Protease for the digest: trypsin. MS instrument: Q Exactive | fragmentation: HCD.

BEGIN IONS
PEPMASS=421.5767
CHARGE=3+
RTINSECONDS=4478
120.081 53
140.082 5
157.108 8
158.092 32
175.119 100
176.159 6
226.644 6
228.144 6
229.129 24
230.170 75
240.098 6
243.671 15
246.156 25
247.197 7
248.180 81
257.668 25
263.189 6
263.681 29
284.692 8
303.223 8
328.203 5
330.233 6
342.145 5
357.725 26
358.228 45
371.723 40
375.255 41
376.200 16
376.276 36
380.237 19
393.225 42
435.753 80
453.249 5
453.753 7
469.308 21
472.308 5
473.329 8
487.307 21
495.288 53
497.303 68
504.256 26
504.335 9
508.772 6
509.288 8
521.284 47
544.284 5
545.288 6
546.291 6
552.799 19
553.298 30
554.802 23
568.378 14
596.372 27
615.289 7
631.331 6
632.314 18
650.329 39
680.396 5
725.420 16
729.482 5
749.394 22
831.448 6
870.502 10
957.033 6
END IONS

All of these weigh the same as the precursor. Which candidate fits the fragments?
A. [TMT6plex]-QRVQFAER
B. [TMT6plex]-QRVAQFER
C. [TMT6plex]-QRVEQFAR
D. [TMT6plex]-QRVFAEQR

Answer: C, [TMT6plex]-QRVEQFAR.

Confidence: very strong, 99%
Annotated peaks:
| m/z | ion |
|---|---|
| 120.081 | F immonium |
| 157.108 | y1-H2O |
| 158.092 | y1-NH3 |
| 175.119 | y1 |
| 228.144 | y2-H2O |
| 229.129 | y2-NH3 |
| 230.170 | intact tag |
| 246.156 | y2 |
| 257.668 | b2 2+ |
| 330.233 | a1 |
| 358.228 | b1 |
| 371.723 | b4 2+ |
| 376.200 | y3-NH3 |
| 393.225 | y3 |
| 435.753 | b5 2+ |
| 453.249 | y7 2+ |
| 497.303 | b2-NH3 |
| 504.256 | y4-NH3 |
| 509.288 | b6 2+ |
| 521.284 | y4 |
| 596.372 | b3-NH3 |
| 632.314 | y5-H2O |
| 650.329 | y5 |
| 725.420 | b4-NH3 |
| 749.394 | y6 |
| 870.502 | b5 |